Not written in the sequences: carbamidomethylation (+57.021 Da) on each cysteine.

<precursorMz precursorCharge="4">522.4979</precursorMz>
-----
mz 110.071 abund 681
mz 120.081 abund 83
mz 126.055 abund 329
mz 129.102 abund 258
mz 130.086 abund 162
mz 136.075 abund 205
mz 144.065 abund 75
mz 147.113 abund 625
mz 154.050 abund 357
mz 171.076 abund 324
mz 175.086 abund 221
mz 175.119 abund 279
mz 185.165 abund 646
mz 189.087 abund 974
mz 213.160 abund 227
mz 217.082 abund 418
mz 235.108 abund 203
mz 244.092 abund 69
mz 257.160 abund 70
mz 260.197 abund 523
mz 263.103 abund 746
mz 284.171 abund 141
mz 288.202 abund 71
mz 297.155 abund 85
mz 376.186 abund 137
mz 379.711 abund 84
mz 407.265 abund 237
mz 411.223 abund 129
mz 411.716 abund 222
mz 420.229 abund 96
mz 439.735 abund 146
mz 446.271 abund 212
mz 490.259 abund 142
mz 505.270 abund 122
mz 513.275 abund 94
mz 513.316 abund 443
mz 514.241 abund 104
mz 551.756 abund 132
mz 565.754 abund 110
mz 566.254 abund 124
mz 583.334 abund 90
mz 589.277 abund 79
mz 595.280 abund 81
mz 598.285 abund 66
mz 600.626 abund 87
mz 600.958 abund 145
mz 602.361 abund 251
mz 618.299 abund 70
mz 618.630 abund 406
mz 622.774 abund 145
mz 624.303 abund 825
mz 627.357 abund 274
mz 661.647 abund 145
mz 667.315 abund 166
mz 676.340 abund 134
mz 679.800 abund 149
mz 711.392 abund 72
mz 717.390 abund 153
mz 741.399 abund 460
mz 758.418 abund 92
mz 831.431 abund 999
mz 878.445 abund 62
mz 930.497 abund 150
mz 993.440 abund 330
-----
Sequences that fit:
1. SEAGRVEYW[+15.9949]DHNNPQIR [likely]
Observed mass: 2085.962 Da
Peak annotations: 175.12: y1 | 288.20: y2 | 513.32: y4 | 257.16: y4²⁺ | 627.36: y5 | 741.40: y6 | 878.45: y7 | 439.74: y7²⁺ | 598.29: y9²⁺ | 600.63: y14³⁺ | 624.30: y15³⁺ | 667.32: y16³⁺ | 217.08: b2 | 589.28: y9-H2O²⁺ | 189.09: a2 | 110.07: imm H | 136.08: imm Y | 600.96: y14³⁺ isotope

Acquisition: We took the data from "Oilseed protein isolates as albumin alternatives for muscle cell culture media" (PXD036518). Sample conditions: organism: Brassica napus; material: rapeseed protein isolate; extract: alkaline extraction, acid precipitation, soluble at pH 7.2, ultrafiltration 3 kDa. Protein cleavage by trypsin. Fragmentation: HCD; instrument: Orbitrap Exploris 480.